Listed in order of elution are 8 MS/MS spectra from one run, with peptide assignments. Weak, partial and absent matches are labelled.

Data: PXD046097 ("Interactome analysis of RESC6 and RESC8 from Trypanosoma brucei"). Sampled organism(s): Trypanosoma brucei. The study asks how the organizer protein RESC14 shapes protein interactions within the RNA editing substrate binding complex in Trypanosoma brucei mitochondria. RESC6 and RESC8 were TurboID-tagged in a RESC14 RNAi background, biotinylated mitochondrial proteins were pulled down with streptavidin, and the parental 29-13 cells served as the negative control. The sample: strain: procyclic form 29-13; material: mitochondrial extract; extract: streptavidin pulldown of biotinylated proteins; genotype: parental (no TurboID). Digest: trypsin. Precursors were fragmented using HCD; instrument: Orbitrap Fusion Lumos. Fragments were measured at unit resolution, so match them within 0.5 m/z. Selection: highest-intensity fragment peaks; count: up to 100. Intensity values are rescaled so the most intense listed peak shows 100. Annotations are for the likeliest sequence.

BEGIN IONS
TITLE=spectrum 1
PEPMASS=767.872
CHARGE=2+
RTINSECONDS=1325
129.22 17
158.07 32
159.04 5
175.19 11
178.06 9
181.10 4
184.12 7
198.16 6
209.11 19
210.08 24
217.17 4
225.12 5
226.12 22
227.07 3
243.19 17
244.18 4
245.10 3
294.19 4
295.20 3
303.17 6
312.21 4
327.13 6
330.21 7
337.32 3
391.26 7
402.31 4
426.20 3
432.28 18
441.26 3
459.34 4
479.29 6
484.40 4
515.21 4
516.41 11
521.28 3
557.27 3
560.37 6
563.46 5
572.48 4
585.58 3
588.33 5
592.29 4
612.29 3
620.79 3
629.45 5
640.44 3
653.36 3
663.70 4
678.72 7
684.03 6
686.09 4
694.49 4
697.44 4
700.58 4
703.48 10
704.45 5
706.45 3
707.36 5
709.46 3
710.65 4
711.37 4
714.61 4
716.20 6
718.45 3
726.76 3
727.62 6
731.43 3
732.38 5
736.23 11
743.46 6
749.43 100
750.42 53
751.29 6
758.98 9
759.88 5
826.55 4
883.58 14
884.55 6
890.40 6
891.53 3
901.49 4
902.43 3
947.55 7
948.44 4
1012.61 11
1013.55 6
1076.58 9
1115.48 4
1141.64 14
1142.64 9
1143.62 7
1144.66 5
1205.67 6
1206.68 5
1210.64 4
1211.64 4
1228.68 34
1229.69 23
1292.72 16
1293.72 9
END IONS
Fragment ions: 175.19 [y1], 303.17 [y2], 402.31 [y3], 516.41 [y4], 629.45 [y5], 743.46 [y6], 947.55 [y8], 1076.58 [y9], 1205.67 [y10], 1292.72 [y11], 243.19 [b2], 330.21 [b3], 459.34 [b4], 588.33 [b5], 158.07 [y1-NH3], 225.12 [b2-H2O], 226.12 [b2-NH3], 312.21 [b3-H2O], 441.26 [b4-H2O], 1115.48 [b10-H2O], 560.37 [a5], 758.98 [p-H2O++], 948.44 [y8 13C], 1206.68 [y10 13C], 1293.72 [y11 13C]
Top hit: NKSEEGM[Oxidation]NINVQR 0.99

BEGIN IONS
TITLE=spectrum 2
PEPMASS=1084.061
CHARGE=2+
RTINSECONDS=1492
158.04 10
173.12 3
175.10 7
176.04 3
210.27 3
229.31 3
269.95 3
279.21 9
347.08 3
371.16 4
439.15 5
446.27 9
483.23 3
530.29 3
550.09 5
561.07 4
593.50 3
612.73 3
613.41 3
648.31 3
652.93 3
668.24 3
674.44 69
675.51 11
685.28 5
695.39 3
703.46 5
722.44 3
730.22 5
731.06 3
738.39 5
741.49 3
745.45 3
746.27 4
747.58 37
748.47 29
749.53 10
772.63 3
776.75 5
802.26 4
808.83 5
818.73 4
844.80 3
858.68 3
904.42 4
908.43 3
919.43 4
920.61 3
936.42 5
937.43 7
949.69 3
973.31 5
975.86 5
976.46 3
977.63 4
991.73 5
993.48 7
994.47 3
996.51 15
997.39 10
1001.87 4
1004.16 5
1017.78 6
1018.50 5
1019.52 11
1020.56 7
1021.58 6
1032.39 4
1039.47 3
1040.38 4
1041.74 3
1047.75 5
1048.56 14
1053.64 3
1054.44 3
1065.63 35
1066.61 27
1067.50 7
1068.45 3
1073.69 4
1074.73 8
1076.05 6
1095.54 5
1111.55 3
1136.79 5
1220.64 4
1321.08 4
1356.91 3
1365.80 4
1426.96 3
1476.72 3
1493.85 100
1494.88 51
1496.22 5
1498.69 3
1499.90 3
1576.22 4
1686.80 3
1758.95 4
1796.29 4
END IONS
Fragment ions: none
Top hit: no confident match

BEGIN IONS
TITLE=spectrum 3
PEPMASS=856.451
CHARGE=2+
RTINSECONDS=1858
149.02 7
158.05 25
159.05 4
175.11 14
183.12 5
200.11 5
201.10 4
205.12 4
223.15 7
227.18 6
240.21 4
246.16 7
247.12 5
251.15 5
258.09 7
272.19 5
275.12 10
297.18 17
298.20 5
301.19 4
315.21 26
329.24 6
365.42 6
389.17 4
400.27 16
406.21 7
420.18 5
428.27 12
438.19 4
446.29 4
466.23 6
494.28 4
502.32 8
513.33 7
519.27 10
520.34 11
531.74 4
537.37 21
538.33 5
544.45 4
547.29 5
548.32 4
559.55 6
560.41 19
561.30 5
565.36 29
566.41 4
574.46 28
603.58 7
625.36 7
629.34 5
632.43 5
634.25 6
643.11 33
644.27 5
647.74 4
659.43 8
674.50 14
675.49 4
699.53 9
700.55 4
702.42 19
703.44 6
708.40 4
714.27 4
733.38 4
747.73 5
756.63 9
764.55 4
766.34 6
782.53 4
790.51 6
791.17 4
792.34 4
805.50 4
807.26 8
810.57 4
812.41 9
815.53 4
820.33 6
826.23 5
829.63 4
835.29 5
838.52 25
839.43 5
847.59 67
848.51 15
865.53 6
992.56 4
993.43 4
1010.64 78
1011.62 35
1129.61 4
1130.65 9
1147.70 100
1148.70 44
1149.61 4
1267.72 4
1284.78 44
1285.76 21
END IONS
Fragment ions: 175.11 [y1], 406.21 [y4], 519.27 [y5], 632.43 [y6], 733.38 [y7], 790.51 [y8], 1010.64 [y10], 1147.70 [y11], 574.46 [y11++], 1284.78 [y12], 643.11 [y12++], 699.53 [y13++], 756.63 [y14++], 315.21 [b3], 428.27 [b4], 565.36 [b5], 702.42 [b6], 865.53 [b7], 158.05 [y1-NH3], 502.32 [y5-NH3], 992.56 [y10-H2O], 1129.61 [y11-H2O], 1130.65 [y11-NH3], 1267.72 [y12-NH3], 183.12 [b2-H2O], 297.18 [b3-H2O], 547.29 [b5-H2O], 400.27 [a4], 537.37 [a5], 674.50 [a6], 566.41 [b5 13C], 703.44 [b6 13C], 1011.62 [y10 13C], 1148.70 [y11 13C], 1285.76 [y12 13C]
Top hit: VTNIHHYGGTILGSSR 0.99

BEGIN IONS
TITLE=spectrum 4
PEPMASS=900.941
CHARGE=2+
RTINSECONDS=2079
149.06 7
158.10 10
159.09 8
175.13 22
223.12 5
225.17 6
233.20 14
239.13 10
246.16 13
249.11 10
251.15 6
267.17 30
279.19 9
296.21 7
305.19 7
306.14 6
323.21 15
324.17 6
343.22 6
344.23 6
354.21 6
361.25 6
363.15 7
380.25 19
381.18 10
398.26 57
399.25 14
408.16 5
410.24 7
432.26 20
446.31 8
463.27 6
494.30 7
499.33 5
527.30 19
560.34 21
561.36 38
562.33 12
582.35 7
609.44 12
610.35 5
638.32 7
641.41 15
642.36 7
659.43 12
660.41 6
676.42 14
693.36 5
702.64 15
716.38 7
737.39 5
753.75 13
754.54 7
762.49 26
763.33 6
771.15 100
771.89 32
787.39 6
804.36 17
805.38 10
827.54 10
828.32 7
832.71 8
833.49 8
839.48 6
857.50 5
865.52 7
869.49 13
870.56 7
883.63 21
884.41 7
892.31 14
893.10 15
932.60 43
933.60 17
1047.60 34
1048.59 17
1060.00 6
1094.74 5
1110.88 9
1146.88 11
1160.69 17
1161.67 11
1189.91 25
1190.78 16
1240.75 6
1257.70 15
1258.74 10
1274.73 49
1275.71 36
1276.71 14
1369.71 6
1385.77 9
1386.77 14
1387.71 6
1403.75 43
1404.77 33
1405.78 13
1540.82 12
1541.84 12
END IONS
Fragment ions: 175.13 [y1], 361.25 [y2], 432.26 [y3], 561.36 [y4], 676.42 [y5], 804.36 [y6], 932.60 [y7], 1047.60 [y8], 1160.69 [y9], 1274.73 [y10], 1403.75 [y11], 702.64 [y11++], 1540.82 [y12], 771.15 [y12++], 827.54 [y13++], 398.26 [b3], 527.30 [b4], 641.41 [b5], 869.49 [b7], 1240.75 [b10], 1369.71 [b11], 158.10 [y1-NH3], 343.22 [y2-H2O], 344.23 [y2-NH3], 659.43 [y5-NH3], 787.39 [y6-NH3], 1257.70 [y10-NH3], 1385.77 [y11-H2O], 1386.77 [y11-NH3], 380.25 [b3-H2O], 737.39 [b6-NH3], 233.20 [a2], 499.33 [a4], 892.31 [p-H2O++], 399.25 [b3 13C], 562.33 [y4 13C], 642.36 [b5 13C], 660.41 [y5-NH3 13C], 805.38 [y6 13C], 870.56 [b7 13C], 933.60 [y7 13C], 1048.59 [y8 13C], 1161.67 [y9 13C], 1258.74 [y10-NH3 13C], 1275.71 [y10 13C], 1387.71 [y11-NH3 13C], 1404.77 [y11 13C], 1541.84 [y12 13C]
Top hit: FIHENLDKQDEAWR 0.99

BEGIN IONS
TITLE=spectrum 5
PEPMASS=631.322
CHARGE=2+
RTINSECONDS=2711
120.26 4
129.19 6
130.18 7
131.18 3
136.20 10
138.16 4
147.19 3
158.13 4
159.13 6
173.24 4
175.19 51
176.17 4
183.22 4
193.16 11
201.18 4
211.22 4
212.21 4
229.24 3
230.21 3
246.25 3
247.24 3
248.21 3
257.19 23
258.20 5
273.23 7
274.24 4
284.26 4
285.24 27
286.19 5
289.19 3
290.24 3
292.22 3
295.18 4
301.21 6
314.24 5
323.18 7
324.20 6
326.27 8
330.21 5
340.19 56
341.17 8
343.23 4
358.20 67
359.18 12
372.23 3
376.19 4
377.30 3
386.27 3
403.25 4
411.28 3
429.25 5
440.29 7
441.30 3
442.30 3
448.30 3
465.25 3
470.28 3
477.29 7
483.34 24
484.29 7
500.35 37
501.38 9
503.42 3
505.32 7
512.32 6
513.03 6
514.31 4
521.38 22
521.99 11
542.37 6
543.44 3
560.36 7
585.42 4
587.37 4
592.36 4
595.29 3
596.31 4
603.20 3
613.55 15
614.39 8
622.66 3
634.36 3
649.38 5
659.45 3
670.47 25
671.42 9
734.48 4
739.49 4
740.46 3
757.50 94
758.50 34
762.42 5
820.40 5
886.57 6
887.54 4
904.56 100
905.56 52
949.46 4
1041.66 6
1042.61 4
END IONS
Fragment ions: 175.19 [y1], 290.24 [y2], 403.25 [y3], 500.35 [y4], 613.55 [y5], 670.47 [y6], 757.50 [y7], 904.56 [y8], 1041.66 [y9], 521.38 [y9++], 358.20 [b3], 505.32 [b4], 592.36 [b5], 649.38 [b6], 762.42 [b7], 158.13 [y1-NH3], 273.23 [y2-NH3], 386.27 [y3-NH3], 483.34 [y4-NH3], 739.49 [y7-H2O], 886.57 [y8-H2O], 340.19 [b3-H2O], 193.16 [a2], 330.21 [a3], 477.29 [a4], 136.20 [Imm-Y], 359.18 [b3 13C], 484.29 [y4-NH3 13C], 501.38 [y4 13C], 614.39 [y5 13C], 671.42 [y6 13C], 758.50 [y7 13C], 905.56 [y8 13C], 1042.61 [y9 13C]
Top hit: GYHFSGIPLDR 0.99

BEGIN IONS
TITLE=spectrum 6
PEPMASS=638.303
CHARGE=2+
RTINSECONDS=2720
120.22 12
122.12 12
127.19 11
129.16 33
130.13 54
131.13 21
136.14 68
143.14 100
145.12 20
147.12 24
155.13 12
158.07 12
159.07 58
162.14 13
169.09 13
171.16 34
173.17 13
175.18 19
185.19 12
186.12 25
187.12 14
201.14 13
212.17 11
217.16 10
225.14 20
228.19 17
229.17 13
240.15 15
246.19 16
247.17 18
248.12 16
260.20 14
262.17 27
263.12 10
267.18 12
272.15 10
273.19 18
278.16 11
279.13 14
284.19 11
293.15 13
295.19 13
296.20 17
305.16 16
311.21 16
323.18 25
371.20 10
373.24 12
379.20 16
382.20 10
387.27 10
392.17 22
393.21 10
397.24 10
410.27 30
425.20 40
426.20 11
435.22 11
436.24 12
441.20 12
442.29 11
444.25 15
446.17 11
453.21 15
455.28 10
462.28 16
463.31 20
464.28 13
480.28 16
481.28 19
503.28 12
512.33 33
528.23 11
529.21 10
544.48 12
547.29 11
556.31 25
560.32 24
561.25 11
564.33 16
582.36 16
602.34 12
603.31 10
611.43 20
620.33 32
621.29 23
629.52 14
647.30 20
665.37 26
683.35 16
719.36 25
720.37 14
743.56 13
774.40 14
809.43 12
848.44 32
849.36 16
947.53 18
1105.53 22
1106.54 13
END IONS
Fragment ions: 147.12 [y1], 262.17 [y2], 425.20 [y3], 556.31 [y4], 719.36 [y5], 848.44 [y6], 947.53 [y7], 1105.53 [y9], 171.16 [b2], 228.19 [b3], 129.16 [y1-H2O], 130.13 [y1-NH3], 311.21 [b4-H2O], 410.27 [b5-H2O], 143.14 [a2], 629.52 [p-H2O++], 136.14 [Imm-Y], 426.20 [y3 13C], 849.36 [y6 13C], 1106.54 [y9 13C]
Top hit: GLGTVEYMYDK 0.99

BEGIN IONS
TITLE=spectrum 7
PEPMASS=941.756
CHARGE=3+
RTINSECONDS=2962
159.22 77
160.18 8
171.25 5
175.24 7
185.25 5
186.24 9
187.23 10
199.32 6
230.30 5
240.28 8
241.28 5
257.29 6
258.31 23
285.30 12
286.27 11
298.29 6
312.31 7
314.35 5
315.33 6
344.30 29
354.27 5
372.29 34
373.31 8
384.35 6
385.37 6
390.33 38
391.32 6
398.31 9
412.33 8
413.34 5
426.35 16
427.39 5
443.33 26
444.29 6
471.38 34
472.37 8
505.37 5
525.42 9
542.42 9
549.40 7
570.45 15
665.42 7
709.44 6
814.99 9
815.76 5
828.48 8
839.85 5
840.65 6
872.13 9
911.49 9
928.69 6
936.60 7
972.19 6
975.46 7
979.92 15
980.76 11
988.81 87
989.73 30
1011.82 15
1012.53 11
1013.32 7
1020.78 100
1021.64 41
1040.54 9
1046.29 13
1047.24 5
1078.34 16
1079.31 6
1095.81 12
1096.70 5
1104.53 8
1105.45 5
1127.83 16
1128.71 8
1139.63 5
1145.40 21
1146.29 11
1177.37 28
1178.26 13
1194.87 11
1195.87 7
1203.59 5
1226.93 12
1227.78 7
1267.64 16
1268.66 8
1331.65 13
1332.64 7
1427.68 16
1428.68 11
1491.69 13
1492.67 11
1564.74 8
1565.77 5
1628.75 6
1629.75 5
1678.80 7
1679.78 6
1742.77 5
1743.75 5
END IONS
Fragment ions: 175.24 [y1], 390.33 [y4], 505.37 [y5], 665.42 [y6], 828.48 [y7], 975.46 [y8], 1104.53 [y9], 1203.59 [y10], 1331.65 [y12], 1491.69 [y13], 1628.75 [y14], 814.99 [y14++], 1742.77 [y15], 872.13 [y15++], 928.69 [y16++], 972.19 [y17++], 1020.78 [y18++], 1078.34 [y19++], 1127.83 [y20++], 1177.37 [y21++], 1226.93 [y22++], 186.24 [b3], 372.29 [b4], 471.38 [b5], 570.45 [b6], 315.33 [y3-H2O], 354.27 [b4-H2O], 344.30 [a4], 443.33 [a5], 542.42 [a6], 159.22 [Imm-W], 391.32 [y4 13C], 472.37 [b5 13C], 1105.45 [y9 13C], 1492.67 [y13 13C], 1629.75 [y14 13C], 1743.75 [y15 13C]
Top hit: GGAWVVVDPSINHC[Carbamidomethyl]GAVEM[Oxidation]YC[Carbamidomethyl]DGSAR 0.99

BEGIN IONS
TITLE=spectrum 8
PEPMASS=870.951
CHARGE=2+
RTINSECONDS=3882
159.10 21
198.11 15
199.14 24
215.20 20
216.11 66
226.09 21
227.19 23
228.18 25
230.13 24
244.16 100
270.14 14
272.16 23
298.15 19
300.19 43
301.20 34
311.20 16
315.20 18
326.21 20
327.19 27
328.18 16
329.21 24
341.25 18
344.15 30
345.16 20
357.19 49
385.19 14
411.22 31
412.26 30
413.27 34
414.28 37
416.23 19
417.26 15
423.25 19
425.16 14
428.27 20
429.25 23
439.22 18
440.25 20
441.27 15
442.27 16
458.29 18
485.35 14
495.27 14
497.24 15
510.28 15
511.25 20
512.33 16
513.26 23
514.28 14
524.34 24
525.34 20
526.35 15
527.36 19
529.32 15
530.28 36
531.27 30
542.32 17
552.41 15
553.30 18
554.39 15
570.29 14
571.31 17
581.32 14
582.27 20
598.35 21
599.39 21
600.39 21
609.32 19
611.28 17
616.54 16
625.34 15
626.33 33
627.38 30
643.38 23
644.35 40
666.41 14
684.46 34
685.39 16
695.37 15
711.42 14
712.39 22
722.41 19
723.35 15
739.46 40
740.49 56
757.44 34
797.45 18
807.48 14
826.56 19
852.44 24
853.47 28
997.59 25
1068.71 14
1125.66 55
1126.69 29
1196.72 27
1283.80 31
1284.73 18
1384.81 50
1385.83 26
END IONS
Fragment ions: 423.25 [y3], 524.34 [y4], 684.46 [y5], 797.45 [y6], 997.59 [y8], 1068.71 [y9], 1125.66 [y10], 1196.72 [y11], 1283.80 [y12], 1384.81 [y13], 244.16 [b2], 357.19 [b3], 458.29 [b4], 666.41 [y5-H2O], 226.09 [b2-H2O], 227.19 [b2-NH3], 440.25 [b4-H2O], 527.36 [b5-H2O], 598.35 [b6-H2O], 216.11 [a2], 329.21 [a3], 685.39 [y5 13C], 1126.69 [y10 13C], 1284.73 [y12 13C], 1385.83 [y13 13C]
Top hit: NEITSAGASLLC[Carbamidomethyl]TYIK 0.99